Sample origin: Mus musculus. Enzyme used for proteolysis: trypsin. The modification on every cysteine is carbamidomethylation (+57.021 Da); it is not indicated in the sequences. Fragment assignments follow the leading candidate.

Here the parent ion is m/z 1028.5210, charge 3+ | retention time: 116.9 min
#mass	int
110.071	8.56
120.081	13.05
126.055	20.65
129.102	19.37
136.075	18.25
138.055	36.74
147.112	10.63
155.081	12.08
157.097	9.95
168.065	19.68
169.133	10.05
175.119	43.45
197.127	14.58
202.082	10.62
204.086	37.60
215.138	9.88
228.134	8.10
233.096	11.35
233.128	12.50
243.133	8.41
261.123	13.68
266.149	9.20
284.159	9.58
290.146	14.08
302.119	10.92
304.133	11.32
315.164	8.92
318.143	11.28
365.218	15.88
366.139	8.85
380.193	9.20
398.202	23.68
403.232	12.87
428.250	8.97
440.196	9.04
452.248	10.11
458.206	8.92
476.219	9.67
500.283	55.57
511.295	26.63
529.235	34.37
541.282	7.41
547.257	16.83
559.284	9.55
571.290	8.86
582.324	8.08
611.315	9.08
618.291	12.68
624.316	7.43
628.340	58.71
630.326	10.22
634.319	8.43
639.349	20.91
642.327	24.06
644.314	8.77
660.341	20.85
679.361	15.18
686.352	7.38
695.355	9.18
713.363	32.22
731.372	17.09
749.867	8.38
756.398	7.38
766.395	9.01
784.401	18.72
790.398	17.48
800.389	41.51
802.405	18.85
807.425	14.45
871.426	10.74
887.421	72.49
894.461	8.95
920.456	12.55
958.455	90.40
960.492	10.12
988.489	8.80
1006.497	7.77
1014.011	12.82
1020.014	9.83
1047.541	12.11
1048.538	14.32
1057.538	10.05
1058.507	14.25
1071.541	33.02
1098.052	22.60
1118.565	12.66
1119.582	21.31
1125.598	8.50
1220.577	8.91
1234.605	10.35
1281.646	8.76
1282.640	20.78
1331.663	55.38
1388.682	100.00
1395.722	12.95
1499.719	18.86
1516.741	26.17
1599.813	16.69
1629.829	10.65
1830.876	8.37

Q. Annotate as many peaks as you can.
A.
mz,ion
175.119,y1 +R
290.146,y2 +D
403.232,y3 +L
500.283,y4 +P
628.340,y5 +Q
800.389,y7 +GD
887.421,y8 +S
958.455,y9 +A
1071.541,y10 +L
1234.605,y11 +Y
1331.663,y12 +P
1388.682,y13 +G
1516.741,y14 +Q
1629.829,y15 +L
1830.876,y17 +SN
1014.011,y19^2 +PV
1098.052,y21^2 +PA
233.096,b2 +TM
304.133,b3 +A
476.219,b5 +TA
547.257,b6 +A
660.341,b7 +L
731.372,b8 +A
802.405,b9 +A
1057.538,b12 +SPA
611.315,y5-NH3
1499.719,y14-NH3
749.867,y14-H2O^2
458.206,b5-H2O
529.235,b6-H2O
642.327,b7-H2O
713.363,b8-H2O
784.401,b9-H2O
871.426,b10-H2O
155.081,int(GP)
169.133,int(PV-CO)
197.127,int(PV)
202.082,int(SN)
228.134,int(NL)
233.128,int(PY-CO)
261.123,int(PY)
266.149,int(PAP)
284.159,int(PVS)
315.164,int(SNL)
318.143,int(GPY)
365.218,int(PAPV)
398.202,int(PVSN)
452.248,int(PAPVS)
639.349,int(PVSNLQ)
136.075,imm Y

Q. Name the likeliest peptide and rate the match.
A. TMATAALAASPAPVSNLQGPYLASGDQPLDR - 99%

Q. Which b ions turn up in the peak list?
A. b2, b3, b5, b6, b7, b8, b9 and b12.

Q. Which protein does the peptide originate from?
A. Voltage-dependent L-type calcium channel subunit beta-1 (Cacnb1, Q8R3Z5), residues 427 to 457.

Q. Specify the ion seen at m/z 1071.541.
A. m/z 1071.541 = y10; the last 10 residues (LASGDQPLDR), charge 1+.